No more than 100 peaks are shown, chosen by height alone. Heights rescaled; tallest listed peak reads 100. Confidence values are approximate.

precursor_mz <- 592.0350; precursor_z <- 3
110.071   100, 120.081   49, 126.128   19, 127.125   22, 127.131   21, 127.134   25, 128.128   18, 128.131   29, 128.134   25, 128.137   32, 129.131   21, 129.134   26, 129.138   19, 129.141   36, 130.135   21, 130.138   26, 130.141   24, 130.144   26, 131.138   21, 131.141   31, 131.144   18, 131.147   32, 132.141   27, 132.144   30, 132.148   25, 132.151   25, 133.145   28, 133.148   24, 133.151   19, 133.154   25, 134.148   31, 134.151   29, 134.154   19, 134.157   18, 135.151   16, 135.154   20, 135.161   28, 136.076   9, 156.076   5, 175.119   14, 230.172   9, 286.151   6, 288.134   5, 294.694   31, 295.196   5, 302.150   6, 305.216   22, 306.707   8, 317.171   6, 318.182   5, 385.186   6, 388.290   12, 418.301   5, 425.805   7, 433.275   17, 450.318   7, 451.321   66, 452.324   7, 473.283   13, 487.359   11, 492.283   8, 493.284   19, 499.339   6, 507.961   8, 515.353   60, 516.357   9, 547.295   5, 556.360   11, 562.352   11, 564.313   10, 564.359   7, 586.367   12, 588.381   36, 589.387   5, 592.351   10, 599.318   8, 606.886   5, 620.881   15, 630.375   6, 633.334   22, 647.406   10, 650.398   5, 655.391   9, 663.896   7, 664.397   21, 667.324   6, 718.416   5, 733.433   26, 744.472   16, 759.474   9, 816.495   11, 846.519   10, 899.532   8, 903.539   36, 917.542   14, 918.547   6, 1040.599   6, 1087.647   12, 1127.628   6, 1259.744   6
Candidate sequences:
#1 (+304.21)-PLPFGTLGVHK(+304.21), 0.99
Modifications: a TMTpro tag on the N-terminus and a TMTpro tag on K11; Formula: C72[13C]14H138N16[15N]4O19; Monoisotopic mass: 1773.0798 Da; Bonds covered: 8 of 10; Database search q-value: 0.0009; Protein match: DNA ligase 3 (LIG3, P49916); Protein positions: 571-581; Species: Homo sapiens
Fragment matches: 451.321 y1; 588.381 y2; 294.694 y2^2+; 744.472 y4; 1259.744 y9; 630.375 y9^2+; 515.353 b2; 759.474 b4; 816.495 b5; 917.542 b6; 1087.647 b8; 899.532 b6-H2O; 487.359 a2; 586.367 precursor-NH3^3+; 302.150 internal PFG; 110.071 Imm-H; 120.081 Imm-F; 305.216 cleaved tag; 126.128 reporter ion; 127.125 reporter ion; 127.131 reporter ion; 127.134 reporter ion; 128.128 reporter ion; 128.131 reporter ion; 128.134 reporter ion; 128.137 reporter ion; 129.131 reporter ion; 129.134 reporter ion; 129.138 reporter ion; 129.141 reporter ion; 130.135 reporter ion; 130.138 reporter ion; 130.141 reporter ion; 130.144 reporter ion; 131.138 reporter ion; 131.141 reporter ion; 131.144 reporter ion; 131.147 reporter ion; 132.141 reporter ion; 132.144 reporter ion; 132.148 reporter ion; 132.151 reporter ion; 133.145 reporter ion; 133.148 reporter ion; 133.151 reporter ion; 133.154 reporter ion; 134.148 reporter ion; 134.151 reporter ion; 134.154 reporter ion; 134.157 reporter ion; 135.151 reporter ion; 135.154 reporter ion; 135.161 reporter ion; 295.196 y2^2+ isotope; 452.324 y1 isotope; 516.357 b2 isotope; 589.387 y2 isotope; 918.547 b6 isotope

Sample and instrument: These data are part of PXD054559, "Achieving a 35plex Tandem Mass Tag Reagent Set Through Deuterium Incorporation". The biological material was derived from Homo sapiens. The study extends TMTpro isobaric tagging to a 35-plex set by adding deuterium-containing reporter variants, normalising non-deuterated and deuterated channels as separate sub-plexes joined by a bridge channel. The approach was applied to compare protein expression between human cell lines and to a cysteine chemoproteomics experiment for compounds binding Pin1 cysteine-113. Recorded for this sample: material: cells. Digestion enzyme: trypsin. Fragmentation by HCD.